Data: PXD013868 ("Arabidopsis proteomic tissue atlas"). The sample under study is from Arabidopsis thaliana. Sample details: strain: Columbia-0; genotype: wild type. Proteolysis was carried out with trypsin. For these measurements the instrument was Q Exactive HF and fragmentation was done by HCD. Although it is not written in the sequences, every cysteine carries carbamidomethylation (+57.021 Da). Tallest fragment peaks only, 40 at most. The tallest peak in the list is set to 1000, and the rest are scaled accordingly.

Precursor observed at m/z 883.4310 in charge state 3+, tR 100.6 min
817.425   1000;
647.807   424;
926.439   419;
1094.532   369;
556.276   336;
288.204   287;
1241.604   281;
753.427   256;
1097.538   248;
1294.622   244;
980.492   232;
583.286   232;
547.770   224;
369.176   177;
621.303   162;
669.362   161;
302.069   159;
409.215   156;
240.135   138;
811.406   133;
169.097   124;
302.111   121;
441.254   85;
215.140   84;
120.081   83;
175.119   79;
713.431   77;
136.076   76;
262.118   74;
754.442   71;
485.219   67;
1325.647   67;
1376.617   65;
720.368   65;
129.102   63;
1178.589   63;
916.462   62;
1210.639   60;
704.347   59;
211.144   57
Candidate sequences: {"TM(+15.99)HVVNLDPAAEIFNYPVAM(+15.99)DIR": "99%"}
Molecular formula: C117H182N30O36S2
Monoisotopic mass: 2647.2774 Da
Precursor error: -2.4 ppm
Intensity explained: 75%
Backbone bonds with an ion: 13 of 22
Neutral mass: 2647.271 Da
Stretches of unproven order: T1-V4, V5-L7, P9-A10, F14-N15, A19-D21
Annotation: 120.081 -> imm. F; 136.076 -> imm. Y; 169.097 -> PA internal; 175.119 -> y1; 240.135 -> PAA internal; 262.118 -> FN internal; 288.204 -> y2; 369.176 -> PAAE internal; 409.215 -> y7++; 485.219 -> b4; 547.770 -> b10++; 583.286 -> b11++; 621.303 -> y5; 647.807 -> b12++; 704.347 -> b13++; 720.368 -> y6; 753.427 -> y7-CH4SO; 811.406 -> b7; 817.425 -> y7; 926.439 -> b8; 980.492 -> y8; 1094.532 -> b10; 1241.604 -> y10; 1294.622 -> b12